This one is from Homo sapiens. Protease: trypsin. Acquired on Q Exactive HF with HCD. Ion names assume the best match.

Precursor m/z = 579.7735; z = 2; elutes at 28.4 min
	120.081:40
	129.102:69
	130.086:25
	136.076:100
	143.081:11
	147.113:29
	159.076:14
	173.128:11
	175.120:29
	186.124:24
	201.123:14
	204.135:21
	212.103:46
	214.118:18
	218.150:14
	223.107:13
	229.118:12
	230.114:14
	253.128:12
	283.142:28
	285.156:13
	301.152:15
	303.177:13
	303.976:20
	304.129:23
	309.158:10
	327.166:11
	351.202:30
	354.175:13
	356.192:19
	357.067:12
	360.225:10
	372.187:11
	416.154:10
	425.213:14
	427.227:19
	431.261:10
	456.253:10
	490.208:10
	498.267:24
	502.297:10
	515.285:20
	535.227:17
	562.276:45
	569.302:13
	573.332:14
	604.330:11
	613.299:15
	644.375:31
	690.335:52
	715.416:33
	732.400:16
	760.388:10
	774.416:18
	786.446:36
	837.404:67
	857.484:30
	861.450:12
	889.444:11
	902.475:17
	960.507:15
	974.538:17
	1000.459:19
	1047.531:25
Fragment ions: [(175.120, "y1 +R"), (303.177, "y2 +Q"), (562.276, "y4 +C[Carbamidomethyl]V"), (690.335, "y5 +Q"), (837.404, "y6 +F"), (1000.459, "y7 +Y"), (159.076, "b2 +AS"), (304.129, "b3-18"), (120.081, "immonium F"), (136.076, "immonium Y")]
Proposed peptide: ASYFQC[Carbamidomethyl]VQR
ID confidence: 0.99
Mods: carbamidomethylation on C6
Formula: C50H75N15O15S
Theoretical neutral mass: 1157.5288 Da
Share of listed intensity explained: 29%
Bonds covered: 6 of 8
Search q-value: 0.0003
Protein match: G1/S-specific cyclin-D3 (CCND3, P30281)
Observed mass: 1157.532 Da